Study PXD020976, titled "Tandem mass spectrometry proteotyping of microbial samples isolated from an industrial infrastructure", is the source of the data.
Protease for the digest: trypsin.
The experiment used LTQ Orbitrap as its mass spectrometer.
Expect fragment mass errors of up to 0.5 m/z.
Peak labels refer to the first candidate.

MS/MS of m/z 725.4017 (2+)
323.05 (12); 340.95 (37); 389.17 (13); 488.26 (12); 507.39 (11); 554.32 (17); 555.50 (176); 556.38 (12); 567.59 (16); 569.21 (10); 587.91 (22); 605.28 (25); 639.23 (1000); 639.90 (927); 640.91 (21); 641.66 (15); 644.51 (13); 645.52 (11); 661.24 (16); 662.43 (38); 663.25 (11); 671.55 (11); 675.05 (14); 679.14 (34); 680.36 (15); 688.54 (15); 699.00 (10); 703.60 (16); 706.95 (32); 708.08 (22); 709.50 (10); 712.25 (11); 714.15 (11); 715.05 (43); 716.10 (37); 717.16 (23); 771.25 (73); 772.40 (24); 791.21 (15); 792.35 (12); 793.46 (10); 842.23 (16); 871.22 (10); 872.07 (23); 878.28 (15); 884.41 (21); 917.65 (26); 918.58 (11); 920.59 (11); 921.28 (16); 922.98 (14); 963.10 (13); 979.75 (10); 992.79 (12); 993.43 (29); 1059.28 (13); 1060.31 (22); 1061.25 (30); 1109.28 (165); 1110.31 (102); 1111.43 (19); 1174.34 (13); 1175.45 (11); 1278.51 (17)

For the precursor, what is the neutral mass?
First m/z − 1.00728, then × 2: 1448.789 Da.

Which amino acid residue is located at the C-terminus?
The residue is lysine (K).

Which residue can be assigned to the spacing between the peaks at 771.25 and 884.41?
The distance between the peaks is 113.16, which fits the residue mass of leucine or isoleucine (L/I), 113.08.

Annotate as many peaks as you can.
y7	771.25
y8	884.41
y10	1109.28
y10++	555.50
y12++	639.23
b4	340.95
b7	679.14
b11	1061.25
y7 isotope	772.40
y10 isotope	1110.31

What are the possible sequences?
TAPAPQLPADVIEK (confident)

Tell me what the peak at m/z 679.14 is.
m/z 679.14 is identified as b7, representing the first 7 residues (TAPAPQL), charge 1+.